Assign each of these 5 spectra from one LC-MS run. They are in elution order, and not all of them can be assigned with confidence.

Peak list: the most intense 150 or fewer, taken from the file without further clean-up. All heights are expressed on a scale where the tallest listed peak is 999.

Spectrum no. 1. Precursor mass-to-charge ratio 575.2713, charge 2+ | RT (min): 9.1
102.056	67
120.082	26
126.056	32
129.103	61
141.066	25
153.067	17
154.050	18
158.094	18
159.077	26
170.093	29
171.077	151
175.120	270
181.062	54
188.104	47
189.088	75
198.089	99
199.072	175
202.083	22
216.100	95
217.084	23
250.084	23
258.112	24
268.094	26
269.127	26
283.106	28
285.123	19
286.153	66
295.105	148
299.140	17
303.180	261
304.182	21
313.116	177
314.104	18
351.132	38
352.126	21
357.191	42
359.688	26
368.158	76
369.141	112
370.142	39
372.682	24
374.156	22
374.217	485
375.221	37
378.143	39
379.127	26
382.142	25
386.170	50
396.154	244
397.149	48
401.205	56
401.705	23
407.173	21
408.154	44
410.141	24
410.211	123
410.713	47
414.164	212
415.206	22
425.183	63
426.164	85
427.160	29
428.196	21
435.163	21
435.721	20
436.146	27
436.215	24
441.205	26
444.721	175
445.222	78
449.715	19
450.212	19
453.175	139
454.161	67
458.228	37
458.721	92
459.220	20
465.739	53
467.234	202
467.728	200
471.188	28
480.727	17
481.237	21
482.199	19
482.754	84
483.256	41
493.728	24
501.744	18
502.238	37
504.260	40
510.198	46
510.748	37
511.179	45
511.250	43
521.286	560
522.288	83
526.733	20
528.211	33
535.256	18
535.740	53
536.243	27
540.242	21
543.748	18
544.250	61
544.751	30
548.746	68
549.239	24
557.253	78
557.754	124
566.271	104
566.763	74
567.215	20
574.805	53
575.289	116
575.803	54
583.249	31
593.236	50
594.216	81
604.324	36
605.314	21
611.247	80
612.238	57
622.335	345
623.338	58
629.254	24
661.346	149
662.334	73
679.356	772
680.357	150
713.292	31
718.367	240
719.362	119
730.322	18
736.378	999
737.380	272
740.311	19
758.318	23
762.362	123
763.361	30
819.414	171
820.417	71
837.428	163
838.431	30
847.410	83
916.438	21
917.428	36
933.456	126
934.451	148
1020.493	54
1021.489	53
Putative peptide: ESNT[-18.0106]GGTFAQR
How sure: low
Alternative assignments: ES[-18.0106]NTGGTFAQR (very low)
The fragments leave the site open.
Marked peaks, assuming the first:
y(7): 736.378
y(6): 679.356
y(4): 521.286
y(3): 374.217
y(5): 622.335
y(7) M+1: 737.380
y(1): 175.120
y(2): 303.180
b(4)-H2O: 396.154
y(7)-H2O: 718.367
b(4): 414.164
y(9)++: 467.234
b(3)-H2O: 313.116
b(2)-H2O: 199.072
y(8): 819.414
y(6) M+1: 680.357
y(6)-H2O: 661.346
b(5)-H2O: 453.175
y(9): 933.456
y(8)++: 410.211
prec-H2O++: 566.271
internal-NT[-18.0106]: 198.089
internal-GGT: 216.100
y(9)-NH3++: 458.721
y(4) M+1: 522.288
b(7)-H2O: 611.247
a(2): 189.088
prec-NH3++: 566.763
y(6)-NH3: 662.334
y(8) M+1: 820.417
a(1): 102.056
b(5)-NH3: 454.161
y(2)-NH3: 286.153
y(5) M+1: 623.338
y(8)-H2O++: 401.205
y(10): 1020.493
y(10) M+1: 1021.489
a(4): 386.170
y(8)++ M+1: 410.713
b(6)-H2O: 510.198
b(6)-NH3: 511.179
y(10)++ M+1: 511.250
y(3)-NH3: 357.191
y(4)-NH3: 504.260
y(3) M+1: 375.221
y(10)-NH3++: 502.238
y(10)++: 510.748
y(9)-H2O++: 458.228
y(5)-H2O: 604.324
b(6): 528.211
internal-NT[-18.0106]-CO: 170.093
b(5): 471.188
internal-GT: 159.077
y(7)-H2O++: 359.688
immonium F: 120.082
internal-T[-18.0106]G: 141.066
b(7): 629.254
b(2): 217.084
b(8)-H2O: 758.318
y(8)-H2O++ M+1: 401.705
internal-SN: 202.083
y(9)-NH3: 916.438
y(2) M+1: 304.182
y(5)-NH3: 605.314
y(9)-NH3++ M+1: 459.220
internal-SNT[-18.0106]: 285.123
y(10)-H2O++: 501.744
y(1)-NH3: 158.094
b(3)-NH3: 314.104

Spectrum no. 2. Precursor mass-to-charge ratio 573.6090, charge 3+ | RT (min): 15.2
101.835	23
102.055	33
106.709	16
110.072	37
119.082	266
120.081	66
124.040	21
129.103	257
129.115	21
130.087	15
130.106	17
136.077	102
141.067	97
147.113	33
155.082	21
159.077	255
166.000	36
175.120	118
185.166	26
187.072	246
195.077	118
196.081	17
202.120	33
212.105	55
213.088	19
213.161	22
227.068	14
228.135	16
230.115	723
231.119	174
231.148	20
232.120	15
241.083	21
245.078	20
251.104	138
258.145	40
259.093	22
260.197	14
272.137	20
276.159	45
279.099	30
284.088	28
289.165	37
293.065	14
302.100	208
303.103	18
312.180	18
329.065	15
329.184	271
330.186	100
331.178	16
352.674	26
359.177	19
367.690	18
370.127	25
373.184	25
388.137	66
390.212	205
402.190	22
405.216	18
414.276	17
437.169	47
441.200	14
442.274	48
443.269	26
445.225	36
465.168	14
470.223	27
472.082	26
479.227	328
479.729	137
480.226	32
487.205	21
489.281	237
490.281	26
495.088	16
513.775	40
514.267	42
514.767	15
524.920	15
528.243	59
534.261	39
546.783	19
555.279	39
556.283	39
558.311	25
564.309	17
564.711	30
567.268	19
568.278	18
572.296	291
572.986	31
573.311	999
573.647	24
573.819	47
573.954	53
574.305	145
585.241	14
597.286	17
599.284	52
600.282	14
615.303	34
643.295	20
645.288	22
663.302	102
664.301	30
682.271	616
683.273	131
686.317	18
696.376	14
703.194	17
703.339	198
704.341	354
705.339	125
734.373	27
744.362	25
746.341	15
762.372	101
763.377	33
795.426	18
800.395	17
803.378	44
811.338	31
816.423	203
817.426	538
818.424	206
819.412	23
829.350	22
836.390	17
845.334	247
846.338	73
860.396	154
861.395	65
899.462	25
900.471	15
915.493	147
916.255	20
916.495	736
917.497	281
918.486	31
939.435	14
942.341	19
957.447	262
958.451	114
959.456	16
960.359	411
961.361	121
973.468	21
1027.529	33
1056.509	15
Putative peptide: FKEEEVPGGFAHDEK
How sure: very high
Marked peaks:
y(9)++: 479.227
y(9): 957.447
y(1)-H2O: 129.103
y(8): 860.396
y(9)++ M+1: 479.729
y(9) M+1: 958.451
b(5): 663.302
b(6): 762.372
immonium F: 120.081
y(8) M+1: 861.395
y(4): 528.243
y(5): 599.284
y(2): 276.159
y(7): 803.378
y(2)-H2O: 258.145
b(4): 534.261
immonium H: 110.072
y(1): 147.113
immonium E: 102.055
b(6) M+1: 763.377
y(9)++ M+2: 480.226
b(5) M+1: 664.301
a(6): 734.373
y(9)-H2O++: 470.223
b(6)-H2O: 744.362
b(5)-H2O: 645.288
y(7)++: 402.190
b(9): 973.468
b(3): 405.216
y(1)-H2O M+1: 130.106
y(9) M+2: 959.456
y(10): 1056.509
y(1)-NH3: 130.087
y(5) M+1: 600.282
y(9)-H2O: 939.435

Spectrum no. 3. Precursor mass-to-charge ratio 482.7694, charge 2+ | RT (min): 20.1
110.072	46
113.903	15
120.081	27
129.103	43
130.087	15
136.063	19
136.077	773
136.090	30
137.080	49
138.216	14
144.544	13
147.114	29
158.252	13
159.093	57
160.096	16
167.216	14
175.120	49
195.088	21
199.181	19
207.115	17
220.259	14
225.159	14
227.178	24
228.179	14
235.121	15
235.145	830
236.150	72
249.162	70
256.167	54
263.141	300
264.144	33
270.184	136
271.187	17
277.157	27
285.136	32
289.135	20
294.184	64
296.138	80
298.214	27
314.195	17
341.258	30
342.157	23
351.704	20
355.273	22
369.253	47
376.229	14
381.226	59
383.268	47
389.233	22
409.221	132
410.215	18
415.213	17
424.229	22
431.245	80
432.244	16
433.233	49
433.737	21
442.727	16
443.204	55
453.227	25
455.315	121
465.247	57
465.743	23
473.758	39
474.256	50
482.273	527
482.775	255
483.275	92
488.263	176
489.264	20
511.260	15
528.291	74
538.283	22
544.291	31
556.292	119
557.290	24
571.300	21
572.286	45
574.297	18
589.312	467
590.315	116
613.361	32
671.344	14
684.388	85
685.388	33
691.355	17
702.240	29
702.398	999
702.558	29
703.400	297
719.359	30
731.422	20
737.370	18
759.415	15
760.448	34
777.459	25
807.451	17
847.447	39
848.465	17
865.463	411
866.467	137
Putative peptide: VYLTGHFK
How sure: very high
Marked peaks:
y(6): 702.398
a(2): 235.145
immonium Y: 136.077
y(5): 589.312
y(7): 865.463
b(2): 263.141
y(6) M+1: 703.400
y(4): 488.263
y(7) M+1: 866.467
internal-LTGH: 409.221
y(5) M+1: 590.315
y(6)-H2O: 684.388
y(3): 431.245
internal-TGH: 296.138
a(2) M+1: 236.150
y(2): 294.184
internal-TGHF: 443.204
prec-NH3++: 474.256
y(7)++: 433.233
immonium Y M+1: 137.080
immonium H: 110.072
y(5)-NH3: 572.286
y(1)-H2O: 129.103
y(7)-H2O: 847.447
prec-H2O++: 473.758
y(6)-H2O M+1: 685.388
b(2) M+1: 264.144
internal-HF: 285.136
y(1): 147.114
y(2)-NH3: 277.157
immonium F: 120.081
internal-GHF: 342.157
y(7)-H2O++: 424.229
y(5)-H2O: 571.300
internal-GH: 195.088
y(7)++ M+1: 433.737
y(4) M+1: 489.264
y(6)++: 351.704
y(3) M+1: 432.244
y(1)-NH3: 130.087
b(6): 671.344
b(3): 376.229

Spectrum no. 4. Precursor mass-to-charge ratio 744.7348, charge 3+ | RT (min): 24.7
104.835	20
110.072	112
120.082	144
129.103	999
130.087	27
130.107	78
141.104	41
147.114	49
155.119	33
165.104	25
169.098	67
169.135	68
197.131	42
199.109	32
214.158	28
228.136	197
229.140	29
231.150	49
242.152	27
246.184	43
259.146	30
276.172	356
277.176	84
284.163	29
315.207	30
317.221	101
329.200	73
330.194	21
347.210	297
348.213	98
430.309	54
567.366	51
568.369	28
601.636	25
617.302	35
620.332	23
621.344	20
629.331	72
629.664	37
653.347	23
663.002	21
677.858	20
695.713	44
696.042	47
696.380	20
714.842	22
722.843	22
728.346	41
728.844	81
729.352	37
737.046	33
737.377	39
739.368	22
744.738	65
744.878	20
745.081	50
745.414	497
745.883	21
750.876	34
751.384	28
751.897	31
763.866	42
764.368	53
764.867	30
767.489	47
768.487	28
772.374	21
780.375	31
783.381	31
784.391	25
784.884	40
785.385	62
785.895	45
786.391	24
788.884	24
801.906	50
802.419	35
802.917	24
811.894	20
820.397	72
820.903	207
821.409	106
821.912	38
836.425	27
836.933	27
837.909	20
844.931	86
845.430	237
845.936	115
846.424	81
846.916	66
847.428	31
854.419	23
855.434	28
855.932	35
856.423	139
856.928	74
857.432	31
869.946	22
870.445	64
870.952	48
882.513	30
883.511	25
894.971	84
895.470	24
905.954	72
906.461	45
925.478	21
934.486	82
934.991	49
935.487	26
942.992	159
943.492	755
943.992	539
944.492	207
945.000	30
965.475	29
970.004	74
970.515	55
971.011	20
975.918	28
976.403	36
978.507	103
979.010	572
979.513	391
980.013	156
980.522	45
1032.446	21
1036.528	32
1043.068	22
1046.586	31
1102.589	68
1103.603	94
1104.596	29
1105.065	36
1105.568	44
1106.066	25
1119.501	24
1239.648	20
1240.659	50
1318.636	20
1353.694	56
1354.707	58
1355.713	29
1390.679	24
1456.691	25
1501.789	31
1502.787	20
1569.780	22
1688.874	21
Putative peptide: FKAPVSTFGGHGYDSLHLAVK as its M+1 isotope
How sure: very high
Marked peaks:
y(1)-H2O: 129.103
y(18)++ M+1: 943.492
y(19)++ M+1: 979.010
y(18)++ M+2: 943.992
y(19)++ M+2: 979.513
b(2): 276.172
b(3): 347.210
y(16)++ M+1: 845.430
y(18)++ M+3: 944.492
y(18)++: 942.992
y(19)++ M+3: 980.013
immonium F: 120.082
y(16)++ M+2: 845.936
immonium H: 110.072
y(19)++: 978.507
y(3): 317.221
b(3) M+1: 348.213
y(16)++: 844.931
b(2) M+1: 277.176
y(18)-NH3++: 934.486
y(1)-H2O M+1: 130.107
y(19)-NH3++: 970.004
b(3)-H2O: 329.200
y(10): 1102.589
y(13) M+1: 1354.707
y(13): 1353.694
y(4): 430.309
y(5): 567.366
y(11) M+1: 1240.659
y(18)-NH3++ M+1: 934.991
y(1): 147.114
y(7): 767.489
y(2): 246.184
y(14)++: 750.876
y(8): 882.513
b(2)-NH3: 259.146
internal-PVS: 284.163
y(13) M+2: 1355.713
y(7) M+1: 768.487
y(14)++ M+1: 751.384
y(5) M+1: 568.369
y(16)-NH3++ M+1: 836.933
y(16)-NH3++: 836.425
y(1)-NH3: 130.087
y(18)-NH3++ M+2: 935.487
y(8) M+1: 883.511
b(3)-H2O++: 165.104
y(11)++: 620.332
y(16): 1688.874
y(11): 1239.648

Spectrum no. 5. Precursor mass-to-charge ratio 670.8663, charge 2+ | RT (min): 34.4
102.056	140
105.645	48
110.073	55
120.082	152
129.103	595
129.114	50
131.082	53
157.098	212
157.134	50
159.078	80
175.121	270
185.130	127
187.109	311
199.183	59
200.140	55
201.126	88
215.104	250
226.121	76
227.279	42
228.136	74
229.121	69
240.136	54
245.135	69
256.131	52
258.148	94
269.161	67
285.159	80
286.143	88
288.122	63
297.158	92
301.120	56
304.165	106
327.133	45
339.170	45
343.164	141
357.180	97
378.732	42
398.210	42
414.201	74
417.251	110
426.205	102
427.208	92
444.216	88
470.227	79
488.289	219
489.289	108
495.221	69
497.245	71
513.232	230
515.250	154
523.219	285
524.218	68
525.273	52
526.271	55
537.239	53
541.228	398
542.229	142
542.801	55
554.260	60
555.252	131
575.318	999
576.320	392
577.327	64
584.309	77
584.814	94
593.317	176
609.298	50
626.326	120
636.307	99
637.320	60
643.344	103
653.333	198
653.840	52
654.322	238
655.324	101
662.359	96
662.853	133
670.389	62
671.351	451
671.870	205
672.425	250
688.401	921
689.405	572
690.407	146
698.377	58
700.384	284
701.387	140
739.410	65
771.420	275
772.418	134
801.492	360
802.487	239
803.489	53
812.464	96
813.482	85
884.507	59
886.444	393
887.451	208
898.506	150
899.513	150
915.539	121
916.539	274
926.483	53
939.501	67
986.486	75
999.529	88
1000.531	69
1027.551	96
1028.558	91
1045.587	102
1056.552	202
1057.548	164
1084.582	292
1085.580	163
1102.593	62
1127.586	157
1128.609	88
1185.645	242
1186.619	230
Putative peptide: GVT[-18.0106]GENLLSALER
How sure: low
Alternative assignments: GVTGE[-18.0106]NLLSALER (very low)
The fragments leave the site open.
Marked peaks, assuming the first:
y(5): 575.318
y(6): 688.401
a(2): 129.103
y(6) M+1: 689.405
y(5) M+1: 576.320
y(7): 801.492
y(10)-NH3: 1084.582
b(6)-NH3: 523.219
y(1): 175.121
y(4): 488.289
b(2): 157.098
b(7): 653.333
y(10)-NH3 M+1: 1085.580
y(8)-NH3 M+1: 899.513
y(8)-NH3: 898.506
y(6) M+2: 690.407
immonium E: 102.056
y(8): 915.539
y(3): 417.251
y(4) M+1: 489.289
y(2): 304.165
b(5): 426.205
b(7)-NH3: 636.307
internal-ENL: 357.180
y(9)-NH3: 1027.551
prec-NH3++: 662.359
y(11)-NH3++ M+1: 584.814
b(4): 297.158
y(9)-NH3 M+1: 1028.558
y(11)-NH3++: 584.309
internal-GENL: 414.201
b(6)-NH3 M+1: 524.218
y(5) M+2: 577.327
internal-GEN: 301.120
y(10)-NH3++: 542.801
b(3): 240.136
immonium R: 129.114
internal-ENL-H2O: 339.170
a(5): 398.210

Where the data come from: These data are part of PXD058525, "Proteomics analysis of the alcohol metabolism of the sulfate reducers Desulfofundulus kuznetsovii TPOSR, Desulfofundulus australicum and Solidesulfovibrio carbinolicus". Label-free proteomics of sulfate-reducing bacteria grown on different alcohols as electron donors, with lactate as a non-alcohol control, to identify the alcohol dehydrogenases and aldehyde oxidoreductases used. Desulfofundulus kuznetsovii TPOSR was grown on methanol, ethanol, propanediols, butanol, pentanol and heptanol, with and without cobalt and vitamin B12. Desulfofundulus australicum and Solidesulfovibrio carbinolicus were grown on methanol, ethanol and lactate, in biological triplicates. Recorded for this sample: material: cells; genotype: wild type; treatment: electron donor: ethanol; dose: 20 mM; medium: sulfate basal medium with cobalt and vitamin B12; time: mid-exponential phase. Enzymatic digestion was performed using trypsin. Instrument and fragmentation method: Orbitrap Exploris 480, HCD.